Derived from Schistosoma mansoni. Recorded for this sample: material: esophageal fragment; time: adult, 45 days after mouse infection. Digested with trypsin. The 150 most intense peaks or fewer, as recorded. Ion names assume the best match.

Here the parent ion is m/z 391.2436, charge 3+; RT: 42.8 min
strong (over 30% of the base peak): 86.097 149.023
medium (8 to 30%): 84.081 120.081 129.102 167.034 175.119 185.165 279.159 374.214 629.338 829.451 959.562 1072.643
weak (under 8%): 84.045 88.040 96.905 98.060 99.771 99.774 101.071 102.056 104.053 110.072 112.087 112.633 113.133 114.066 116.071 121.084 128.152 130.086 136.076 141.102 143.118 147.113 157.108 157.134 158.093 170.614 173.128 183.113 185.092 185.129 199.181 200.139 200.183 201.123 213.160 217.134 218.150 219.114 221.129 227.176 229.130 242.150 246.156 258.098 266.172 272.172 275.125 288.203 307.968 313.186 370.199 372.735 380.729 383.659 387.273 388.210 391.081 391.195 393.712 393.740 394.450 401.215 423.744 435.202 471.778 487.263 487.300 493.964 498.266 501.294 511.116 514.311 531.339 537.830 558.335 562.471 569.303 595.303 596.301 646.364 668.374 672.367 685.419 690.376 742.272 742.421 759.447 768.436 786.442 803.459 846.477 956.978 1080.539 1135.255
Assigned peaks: 86.097: Imm-L/I, 185.165: a2, 175.119: y1, 959.562: y8, 829.451: y7-NH3, 1072.643: y9, 629.338: y5-NH3, 173.128: internal-LS-CO, 201.123: internal-LS, 199.181: internal-LL-CO, 213.160: b2, 112.087: Imm-R-NH3, 266.172: y4^2, 531.339: y4, 423.744: y7^2, 759.447: y6, 514.311: y4-NH3, 846.477: y7, 646.364: y5, 227.176: internal-LL, 158.093: y1-NH3, 183.113: internal-LS-H2O, 157.108: y1-H2O, 471.778: y8-NH3^2, 88.040: Imm-D, 200.183: internal-LL-CO isotope
Peptide: VLLSLDTVRR
Chance of being right: 99%
Backbone bonds with an ion: 7 of 9
Observed mass: 1170.709 Da
Order taken from the database: T7-R9